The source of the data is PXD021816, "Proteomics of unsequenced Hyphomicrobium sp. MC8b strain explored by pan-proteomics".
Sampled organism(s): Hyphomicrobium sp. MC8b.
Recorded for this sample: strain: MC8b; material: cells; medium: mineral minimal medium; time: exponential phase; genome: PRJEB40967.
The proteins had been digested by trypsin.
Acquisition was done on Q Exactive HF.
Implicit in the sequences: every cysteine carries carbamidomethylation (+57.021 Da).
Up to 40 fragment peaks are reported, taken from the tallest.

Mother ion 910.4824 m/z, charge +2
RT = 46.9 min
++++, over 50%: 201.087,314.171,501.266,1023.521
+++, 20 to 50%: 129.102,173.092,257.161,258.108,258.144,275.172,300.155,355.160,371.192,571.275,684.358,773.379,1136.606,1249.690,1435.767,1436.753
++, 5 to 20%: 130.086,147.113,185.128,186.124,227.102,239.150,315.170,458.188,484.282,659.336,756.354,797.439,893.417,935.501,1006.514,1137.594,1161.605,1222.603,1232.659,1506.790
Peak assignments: y1 at 147.113 | y2 at 275.172 | y4 at 501.266 | y6 at 659.336 | y7 at 773.379 | y9 at 1023.521 | y10 at 1136.606 | y11 at 1249.690 | y13 at 1435.767 | y14 at 1506.790 | b2 at 201.087 | b3 at 314.171 | b6 at 571.275 | b7 at 684.358 | b8 at 797.439 | y1-H2O at 129.102 | y1-NH3 at 130.086 | y2-H2O at 257.161 | y2-NH3 at 258.144 | y7-NH3 at 756.354 | y8-NH3 at 893.417 | y11-NH3 at 1232.659 | a2 at 173.092 | int. IA at 185.128 | int. PE at 227.102 | int. EQ at 258.108 | int. GEL at 300.155 | int. PEQ at 355.160 | int. EIAG at 371.192
Rank 1: AEIAGELILHNGTPEQK (confidence 99%)
Molecular formula: C79H130N22O27; Calculated monoisotopic mass: 1818.9476 Da; Bond coverage: 11 of 16